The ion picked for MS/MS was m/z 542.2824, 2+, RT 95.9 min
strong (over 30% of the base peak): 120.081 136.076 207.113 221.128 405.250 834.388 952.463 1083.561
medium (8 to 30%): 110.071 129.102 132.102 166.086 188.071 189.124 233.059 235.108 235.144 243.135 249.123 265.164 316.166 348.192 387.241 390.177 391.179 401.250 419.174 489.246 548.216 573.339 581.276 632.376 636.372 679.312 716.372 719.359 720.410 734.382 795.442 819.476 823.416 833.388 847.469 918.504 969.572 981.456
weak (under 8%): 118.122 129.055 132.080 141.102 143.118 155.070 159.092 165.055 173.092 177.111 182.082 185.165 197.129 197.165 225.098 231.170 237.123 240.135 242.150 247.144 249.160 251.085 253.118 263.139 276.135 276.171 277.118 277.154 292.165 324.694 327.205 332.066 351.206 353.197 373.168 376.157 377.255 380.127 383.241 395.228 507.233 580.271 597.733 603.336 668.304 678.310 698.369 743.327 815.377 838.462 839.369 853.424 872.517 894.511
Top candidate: KYIPAFCEL
Certainty: 99%
Modified residues: none; Chemical formula: C52H78N10O13S; Theoretical neutral mass: 1082.5471 Da; Precursor error: +2.9 ppm; Matched intensity: 34%; Backbone bonds with an ion: 6 of 8
Peak identities: y(1) +L (132.102) | y(6) (679.312) | b(2) +KY (292.165) | b(3) +I (405.250) | b(5) +PA (573.339) | b(6) +F (720.410) | b(7) +C (823.416) | b(8) +E (952.463) | y(2)-18 (243.135) | b(3)-18 (387.241) | a(3) (377.255) | p (1083.561) | internal PAF (316.166) | internal FCE (380.127) | internal PAFC (419.174) | internal PAFCE (548.216) | immonium F (120.081) | immonium Y (136.076)

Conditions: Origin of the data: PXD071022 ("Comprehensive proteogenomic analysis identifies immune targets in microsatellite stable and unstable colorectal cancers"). The sample derives from Homo sapiens. Experimental condition: material: primary tumor tissue (sigmoid colon); clinical group: colon adenocarcinoma; extract: HLA class I peptides (W6/32 immunoprecipitation). Enzyme: none (no digestion step). The mass spectrometer was Orbitrap Ascend.